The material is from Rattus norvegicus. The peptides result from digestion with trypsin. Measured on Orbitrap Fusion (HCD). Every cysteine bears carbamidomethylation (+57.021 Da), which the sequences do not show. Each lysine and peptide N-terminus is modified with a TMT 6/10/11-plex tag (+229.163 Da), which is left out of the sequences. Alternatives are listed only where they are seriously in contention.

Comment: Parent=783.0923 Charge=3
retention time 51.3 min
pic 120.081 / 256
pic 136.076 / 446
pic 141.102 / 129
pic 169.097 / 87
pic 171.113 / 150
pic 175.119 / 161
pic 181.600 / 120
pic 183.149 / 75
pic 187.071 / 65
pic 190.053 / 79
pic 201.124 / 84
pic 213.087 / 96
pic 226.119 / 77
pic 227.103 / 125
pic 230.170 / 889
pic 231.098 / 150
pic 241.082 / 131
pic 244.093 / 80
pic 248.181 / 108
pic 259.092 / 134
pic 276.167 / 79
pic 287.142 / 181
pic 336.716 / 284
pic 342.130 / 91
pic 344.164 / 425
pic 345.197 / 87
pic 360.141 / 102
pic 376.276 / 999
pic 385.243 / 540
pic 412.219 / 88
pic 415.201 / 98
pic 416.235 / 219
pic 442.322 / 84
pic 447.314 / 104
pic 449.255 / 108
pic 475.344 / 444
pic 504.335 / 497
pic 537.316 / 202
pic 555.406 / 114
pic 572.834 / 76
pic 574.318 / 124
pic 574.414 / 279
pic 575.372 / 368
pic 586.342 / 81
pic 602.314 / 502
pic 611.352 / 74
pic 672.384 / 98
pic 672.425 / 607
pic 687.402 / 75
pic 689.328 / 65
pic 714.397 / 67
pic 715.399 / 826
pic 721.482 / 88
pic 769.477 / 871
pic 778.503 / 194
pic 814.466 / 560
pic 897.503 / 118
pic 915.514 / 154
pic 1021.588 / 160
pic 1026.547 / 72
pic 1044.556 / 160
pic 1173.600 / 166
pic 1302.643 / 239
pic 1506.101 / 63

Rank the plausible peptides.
{"DAWLVTEEEYIPPAGAK": 0.99}

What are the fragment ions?
136.076: immonium Y, 141.102: internal PA-CO, 169.097: internal PA, 201.124: internal VT, 213.087: internal TE-H2O, 226.119: internal PAG, 230.170: tag ion, 231.098: internal TE, 241.082: internal EE-H2O, 259.092: internal EE, 336.716: y5++, 342.130: internal TEE-H2O, 345.197: b1+, 360.141: internal TEE, 376.276: y1+, 385.243: y6++, 416.235: b2+, 447.314: y2+, 504.335: y3+, 574.318: a3+, 575.372: y4+, 602.314: b3+, 672.425: y5+, 687.402: a4+, 715.399: b4+, 769.477: y6+, 814.466: b5+, 897.503: b6-H2O+, 915.514: b6+, 1026.547: b7-H2O+, 1044.556: b7+, 1173.600: b8+, 1302.643: b9+

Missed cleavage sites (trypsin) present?
It has none.

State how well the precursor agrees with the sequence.
Calculated m/z: 783.0910; error: +1.6 ppm.

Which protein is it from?
Ecm29 proteasome adaptor and scaffold (Ecpas, A0A8I6A123), residues 957 to 973 (other genes whose proteins hold it: 1).

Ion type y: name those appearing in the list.
y1, y2, y3, y4, y5 and y6.